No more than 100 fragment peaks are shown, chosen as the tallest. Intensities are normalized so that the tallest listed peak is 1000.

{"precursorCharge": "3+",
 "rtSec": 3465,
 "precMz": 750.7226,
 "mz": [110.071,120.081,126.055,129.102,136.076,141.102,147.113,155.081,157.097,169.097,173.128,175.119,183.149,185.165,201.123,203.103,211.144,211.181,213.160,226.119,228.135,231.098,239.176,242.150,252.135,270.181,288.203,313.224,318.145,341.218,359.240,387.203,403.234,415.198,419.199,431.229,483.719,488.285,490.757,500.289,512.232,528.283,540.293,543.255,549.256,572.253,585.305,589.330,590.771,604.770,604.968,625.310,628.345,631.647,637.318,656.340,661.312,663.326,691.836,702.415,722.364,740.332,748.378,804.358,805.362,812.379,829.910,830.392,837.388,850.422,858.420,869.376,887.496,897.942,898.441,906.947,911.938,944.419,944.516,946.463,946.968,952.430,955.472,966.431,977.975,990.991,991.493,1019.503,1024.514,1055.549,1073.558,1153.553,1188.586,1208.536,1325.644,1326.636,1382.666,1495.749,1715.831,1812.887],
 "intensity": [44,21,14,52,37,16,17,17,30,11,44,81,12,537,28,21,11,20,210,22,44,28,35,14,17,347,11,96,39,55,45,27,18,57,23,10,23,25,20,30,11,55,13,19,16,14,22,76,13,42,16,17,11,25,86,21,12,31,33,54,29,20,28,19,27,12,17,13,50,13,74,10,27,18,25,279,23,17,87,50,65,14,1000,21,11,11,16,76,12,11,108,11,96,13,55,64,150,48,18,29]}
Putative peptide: LVGAPPGYIGHDEGGQLTEAIR (prob. 0.99)
Molecular formula: C99H156N28O32 | Error: +0.9 ppm | Bond coverage: 19 of 21 | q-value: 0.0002 | Order taken from the database: L1-V2, G15-Q16
Peak annotations:
110.071	H immonium
129.102	int. VG-CO
136.076	Y immonium
141.102	int. AP-CO
155.081	int. PG
157.097	int. VG
169.097	int. AP
175.119	y1
185.165	a2
203.103	int. TE-CO
213.160	b2
226.119	int. GAP
228.135	int. VGA
231.098	int. TE
242.150	int. QL
252.135	int. PPG
270.181	b3
288.203	y2
313.224	a4
318.145	int. PGY
341.218	b4
359.240	y3
415.198	int. PPGY
431.229	int. PGYI
488.285	y4
528.283	y10-H2O++
585.305	int. PPGYIG
589.330	y5
625.310	int. PGYIGH
663.326	y12++
691.836	y13++
702.415	y6
748.378	y14++
829.910	y15++
858.420	y16++
887.496	y8
897.942	y17-H2O++
898.441	y17-NH3++
906.947	y17++
944.516	y9
946.463	b19++
946.968	y18-NH3++
955.472	y18++
990.991	y19++
991.493	y19++ iso1
1019.503	y20++
1055.549	y10-H2O
1073.558	y10
1188.586	y11
1325.644	y12
1326.636	y12 iso1
1382.666	y13
1495.749	y14
1715.831	y16
1812.887	y17

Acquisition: Protein cleavage by trypsin. Peptides were fragmented with HCD and the spectra were recorded on Orbitrap Exploris 480.